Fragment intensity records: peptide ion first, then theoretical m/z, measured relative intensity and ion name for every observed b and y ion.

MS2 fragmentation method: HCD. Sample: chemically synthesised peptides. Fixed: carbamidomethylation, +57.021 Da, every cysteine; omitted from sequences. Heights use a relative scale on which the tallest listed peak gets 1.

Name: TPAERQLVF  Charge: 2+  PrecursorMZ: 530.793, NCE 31
166.086 0.660 y1
199.108 0.300 b2
265.155 0.260 y2
270.145 0.090 b3
342.177 0.460 b6(2+)
398.719 0.780 b7(2+)
448.253 0.200 b8(2+)
480.269 0.590 y8(2+)
555.289 0.100 b5
662.398 0.130 y5
683.347 0.370 b6
791.441 0.290 y6
796.431 1.000 b7
862.478 0.980 y7
895.500 0.420 b8
959.531 0.300 y8

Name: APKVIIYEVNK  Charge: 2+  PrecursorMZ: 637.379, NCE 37
147.113 0.610 y1
169.097 0.520 b2
261.156 1.000 y2
297.192 0.570 b3
360.224 0.480 y3
396.261 0.810 b4
489.267 0.290 y4
509.345 0.280 b5
553.334 0.060 y9(2+)
601.861 0.060 y10(2+)
622.429 0.170 b6
652.330 0.570 y5
765.414 0.500 y6
785.492 0.100 b7
878.498 0.620 y7
914.535 0.110 b8
977.567 0.460 y8
1105.662 0.160 y9

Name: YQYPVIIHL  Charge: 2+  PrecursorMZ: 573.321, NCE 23
132.102 0.020 y1
269.161 0.090 y2
292.129 0.970 b2
346.229 0.030 y6(2+)
382.245 0.050 y3
427.760 0.090 y7(2+)
455.193 0.270 b3
491.790 0.030 y8(2+)
495.329 0.050 y4
594.397 0.030 y5
691.450 0.780 y6
854.513 1.000 y7
877.482 0.010 b7
982.572 0.010 y8

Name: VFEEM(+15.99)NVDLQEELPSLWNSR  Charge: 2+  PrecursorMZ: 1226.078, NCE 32
175.119 0.050 y1
247.144 0.050 b2
262.151 0.060 y2
376.194 0.180 y3
505.229 0.020 b4
562.273 0.240 y4
652.265 0.040 b5
675.357 0.070 y5
762.389 0.060 y6
766.308 0.090 b6
843.428 0.020 y14(2+)
859.442 1.000 y7
865.376 0.100 b7
972.526 0.210 y8
980.403 0.060 b8
1093.487 0.050 b9
1101.569 0.140 y9
1230.611 0.200 y10
1358.670 0.150 y11
1471.754 0.100 y12
1586.781 0.180 y13
1685.849 0.020 y14
1799.892 0.020 y15

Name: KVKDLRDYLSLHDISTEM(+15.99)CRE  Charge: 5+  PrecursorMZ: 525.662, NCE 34
148.060 0.290 y1
228.171 0.060 b2
232.600 0.020 y3(2+)
304.162 0.180 y2
306.117 0.190 y4(2+)
356.266 0.020 b3
370.639 0.010 y5(2+)
428.256 0.040 b7(2+)
464.192 0.770 y3
471.293 0.300 b4
490.281 0.100 b12(3+)
528.623 1.000 b13(3+)
566.330 0.270 b9(2+)
595.328 0.160 b15(3+)
609.846 0.080 b10(2+)
611.228 0.390 y4
629.011 0.020 b16(3+)
666.388 0.130 b11(2+)
672.025 0.020 b17(3+)
734.917 0.040 b12(2+)
740.270 0.040 y5
792.431 0.150 b13(2+)
848.973 0.030 b14(2+)
892.489 0.010 b15(2+)

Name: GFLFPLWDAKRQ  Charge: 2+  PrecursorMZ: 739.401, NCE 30
147.076 0.110 y1
205.097 0.250 b2
303.178 0.030 y2
318.181 0.600 b3
402.212 0.040 y6(2+)
431.272 0.020 y3
458.754 0.030 y7(2+)
465.250 0.030 b4
502.310 0.070 y4
507.280 0.520 y8(2+)
562.302 0.020 b5
580.814 0.240 y9(2+)
617.337 0.080 y5
637.356 0.020 y10(2+)
675.386 0.020 b6
803.416 0.150 y6
916.500 0.080 y7
1013.553 1.000 y8
1160.621 0.120 y9
1273.705 0.020 y10

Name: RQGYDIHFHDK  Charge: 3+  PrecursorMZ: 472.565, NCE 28
147.113 0.120 y1
262.140 0.100 y2
285.167 0.010 b2
310.643 0.010 b5(2+)
342.167 0.290 y5(2+)
398.709 0.540 y6(2+)
435.714 0.150 b7(2+)
505.252 0.030 b4
509.249 0.040 b8(2+)
546.267 0.290 y4
577.778 0.070 b9(2+)
620.279 1.000 b5
635.292 0.310 b10(2+)
683.326 0.140 y5
733.363 0.240 b6
796.410 0.010 y6
870.422 0.050 b7
1017.490 0.080 b8

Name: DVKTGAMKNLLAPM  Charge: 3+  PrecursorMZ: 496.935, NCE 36
150.058 0.040 y1
215.103 0.040 b2
247.111 1.000 y2
318.148 0.050 y3
343.198 0.020 b3
444.245 0.040 b4
473.245 0.020 b9(2+)
529.787 0.050 b10(2+)
586.329 0.010 b11(2+)
621.847 0.020 b12(2+)
703.344 0.030 b7
831.439 0.010 b8

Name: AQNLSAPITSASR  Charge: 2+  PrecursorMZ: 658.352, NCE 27
175.119 0.020 y1
200.103 0.530 b2
262.151 0.020 y2
314.146 0.530 b3
333.188 0.020 y3
366.206 0.020 y7(2+)
420.220 0.050 y4
427.230 0.210 b4
514.262 0.070 b5
521.268 0.080 y5
585.299 0.090 b6
622.833 0.010 y12(2+)
634.352 0.020 y6
731.405 1.000 y7
802.442 0.400 y8
889.474 0.990 y9
1002.558 0.170 y10
1116.601 0.390 y11

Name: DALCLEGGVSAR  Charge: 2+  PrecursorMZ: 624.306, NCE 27
175.119 0.050 y1
187.071 0.280 b2
246.156 0.040 y2
300.155 0.320 b3
333.188 0.180 y3
432.257 0.050 y4
460.186 0.260 b4
474.732 0.310 y9(2+)
489.278 0.130 y5
531.274 0.250 y10(2+)
546.299 0.780 y6
566.793 0.020 y11(2+)
573.270 0.090 b5
675.342 1.000 y7
702.313 0.050 b6
759.334 0.010 b7
788.426 0.870 y8
816.356 0.020 b8
915.424 0.020 b9
948.457 0.810 y9
1061.541 0.070 y10

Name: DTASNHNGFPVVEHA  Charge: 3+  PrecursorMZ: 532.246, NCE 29
217.082 0.290 b2
227.114 0.330 y2
288.119 0.040 b3
326.177 0.720 y6(2+)
356.156 0.140 y3
399.162 0.050 b8(2+)
399.711 0.020 y7(2+)
455.225 0.240 y4
553.773 0.090 y10(2+)
554.293 0.170 y5
610.794 0.060 y11(2+)
651.346 1.000 y6
654.310 0.230 y12(2+)
689.829 0.610 y13(2+)
797.317 0.260 b8
855.436 0.050 y8
944.386 0.180 b9

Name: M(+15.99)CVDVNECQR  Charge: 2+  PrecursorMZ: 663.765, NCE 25
175.119 0.054 y1
303.178 0.043 y2
308.073 0.602 b2
407.142 0.430 b3
463.208 0.161 y3
522.169 0.215 b4
590.248 0.021 y9(2+)
592.251 0.151 y4
621.237 0.108 b5
706.294 0.602 y5
735.280 0.032 b6
805.362 0.247 y6
864.323 0.032 b7
920.389 1.000 y7
1019.457 0.559 y8
1179.488 0.097 y9

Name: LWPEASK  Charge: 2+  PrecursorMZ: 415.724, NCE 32
147.113 0.110 y1
234.145 0.120 y2
266.142 0.120 y5(2+)
300.171 0.130 b2
305.182 0.340 y3
434.225 0.110 y4
531.277 1.000 y5
717.357 0.040 y6